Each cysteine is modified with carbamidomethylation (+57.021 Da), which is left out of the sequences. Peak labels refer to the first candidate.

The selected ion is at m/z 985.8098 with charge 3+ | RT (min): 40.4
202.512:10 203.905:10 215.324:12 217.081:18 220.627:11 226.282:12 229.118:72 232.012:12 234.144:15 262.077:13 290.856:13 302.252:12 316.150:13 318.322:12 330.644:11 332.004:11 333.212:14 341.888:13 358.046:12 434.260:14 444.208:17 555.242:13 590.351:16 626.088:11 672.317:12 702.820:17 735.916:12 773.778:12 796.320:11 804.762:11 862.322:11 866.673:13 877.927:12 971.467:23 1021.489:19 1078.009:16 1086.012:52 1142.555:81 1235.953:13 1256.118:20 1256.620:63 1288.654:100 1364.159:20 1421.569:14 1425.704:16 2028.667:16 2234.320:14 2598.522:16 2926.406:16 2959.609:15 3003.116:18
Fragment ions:
y2+: 234.144
y3+: 333.212
y4+: 434.260
y6+: 590.351
y12+: 1288.654
y13+: 1425.704
y16++: 877.927
y18++: 1021.489
y19++: 1086.012
y20++: 1142.555
y23++: 1256.118
y25++: 1364.159
b2+: 229.118
b3+: 316.150
b7+: 672.317
int. ES: 217.081
Matches:
- VESEGGLIETWNSQHPELQCAGVTVSK	0.99
Mods: only the fixed ones
Chemical formula: C126H199N35O45S
Bond coverage: 13 of 26
Observed mass: 2954.408 Da

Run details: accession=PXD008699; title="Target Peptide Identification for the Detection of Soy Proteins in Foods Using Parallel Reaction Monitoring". The biological material was derived from Glycine max. The sample: material: seed (soy ingredient); extract: Tris-HCl urea DTT PVPP buffer, tryptic digest. The protease here was trypsin. Setup: Q Exactive, HCD.